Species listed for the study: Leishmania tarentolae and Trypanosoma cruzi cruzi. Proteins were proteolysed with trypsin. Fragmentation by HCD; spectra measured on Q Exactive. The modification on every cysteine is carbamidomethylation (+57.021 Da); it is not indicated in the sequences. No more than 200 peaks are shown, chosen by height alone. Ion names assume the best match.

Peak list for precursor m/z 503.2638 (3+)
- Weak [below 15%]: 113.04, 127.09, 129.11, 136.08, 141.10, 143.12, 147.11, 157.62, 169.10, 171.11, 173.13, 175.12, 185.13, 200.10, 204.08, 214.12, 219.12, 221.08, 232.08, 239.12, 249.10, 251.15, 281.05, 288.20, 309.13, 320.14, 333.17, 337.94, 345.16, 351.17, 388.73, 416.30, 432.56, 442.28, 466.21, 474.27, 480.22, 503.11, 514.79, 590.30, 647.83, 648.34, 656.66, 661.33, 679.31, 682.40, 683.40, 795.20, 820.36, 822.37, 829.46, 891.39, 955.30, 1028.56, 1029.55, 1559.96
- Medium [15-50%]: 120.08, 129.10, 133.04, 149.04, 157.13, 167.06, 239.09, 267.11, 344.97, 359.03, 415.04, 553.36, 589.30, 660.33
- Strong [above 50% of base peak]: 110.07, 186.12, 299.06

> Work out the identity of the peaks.
147.11	y1
416.30	y3
553.36	y4
682.40	y5
829.46	y6
1028.56	y8
514.79	y8++
647.83	y10++
214.12	b2
351.17	b3
480.22	b4
679.31	b6
129.10	y1-H2O
333.17	b3-H2O
186.12	a2
110.07	Imm-H
120.08	Imm-F
683.40	y5 M+1

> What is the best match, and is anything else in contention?
NVHEAQFEHLRK (99%)

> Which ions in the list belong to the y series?
y1, y3, y4, y5, y6, y8 and y10.

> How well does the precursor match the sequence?
The expected m/z is 503.2637, making the error +0.3 ppm.

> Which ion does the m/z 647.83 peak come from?
m/z: 647.83 | Ion: y10++ | Description: the last 10 residues (HEAQFEHLRK), charge 2+